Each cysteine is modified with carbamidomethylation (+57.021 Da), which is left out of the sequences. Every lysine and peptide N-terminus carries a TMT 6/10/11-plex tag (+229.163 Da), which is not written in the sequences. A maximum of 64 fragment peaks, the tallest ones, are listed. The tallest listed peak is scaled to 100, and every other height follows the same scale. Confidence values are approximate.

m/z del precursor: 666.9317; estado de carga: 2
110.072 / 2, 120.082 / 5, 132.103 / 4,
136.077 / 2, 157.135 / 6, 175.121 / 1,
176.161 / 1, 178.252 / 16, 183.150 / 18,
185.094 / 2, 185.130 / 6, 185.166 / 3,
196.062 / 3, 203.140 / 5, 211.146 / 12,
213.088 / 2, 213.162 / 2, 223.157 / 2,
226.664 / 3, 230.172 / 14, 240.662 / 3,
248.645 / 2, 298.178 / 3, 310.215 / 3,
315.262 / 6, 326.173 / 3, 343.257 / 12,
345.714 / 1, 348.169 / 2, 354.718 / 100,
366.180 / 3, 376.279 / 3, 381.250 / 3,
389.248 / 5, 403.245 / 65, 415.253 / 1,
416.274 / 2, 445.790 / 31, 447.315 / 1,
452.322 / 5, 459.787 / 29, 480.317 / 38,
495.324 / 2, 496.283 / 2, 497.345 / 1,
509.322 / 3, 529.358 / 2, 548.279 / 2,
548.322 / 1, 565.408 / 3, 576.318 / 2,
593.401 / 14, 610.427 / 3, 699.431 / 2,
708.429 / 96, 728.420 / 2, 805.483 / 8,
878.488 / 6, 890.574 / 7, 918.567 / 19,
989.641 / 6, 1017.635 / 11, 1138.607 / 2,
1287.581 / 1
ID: IHIDPLVIAL
Conf.: 80%
Next best: IHLDPLVLAL 15%
Leucine and isoleucine cannot be told apart here.
Neutral mass: 1331.849 Da
Peak annotations, assuming the first:
- 132.103: y1
- 203.140: y2
- 343.257: b1
- 480.317: b2
- 593.401: b3
- 708.429: b4
- 805.483: b5
- 403.245: b5(2+)
- 918.567: b6
- 459.787: b6(2+)
- 1017.635: b7
- 509.322: b7(2+)
- 185.130: y2-H2O
- 315.262: a1
- 452.322: a2
- 565.408: a3
- 890.574: a6
- 989.641: a7
- 183.150: int. PL-CO
- 185.094: int. DP-CO
- 185.166: int. LV-CO
- 211.146: int. PL
- 213.088: int. DP
- 213.162: int. LV
- 310.215: int. PLV
- 326.173: int. IDP
- 366.180: int. HID
- 110.072: imm. H
- 230.172: cleaved tag

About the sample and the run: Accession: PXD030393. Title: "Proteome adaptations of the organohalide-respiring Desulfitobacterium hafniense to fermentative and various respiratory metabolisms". Derived from Desulfitobacterium hafniense DCB-2. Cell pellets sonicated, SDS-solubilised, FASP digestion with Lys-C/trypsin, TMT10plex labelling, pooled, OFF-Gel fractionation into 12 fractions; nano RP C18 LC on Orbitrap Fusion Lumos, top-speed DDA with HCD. The sample: strain: DCB-2; material: cells; extract: OFF-Gel peptide fraction; fraction: 02. The protease used was trypsin. Recorded with HCD fragmentation (instrument: Orbitrap Fusion Lumos).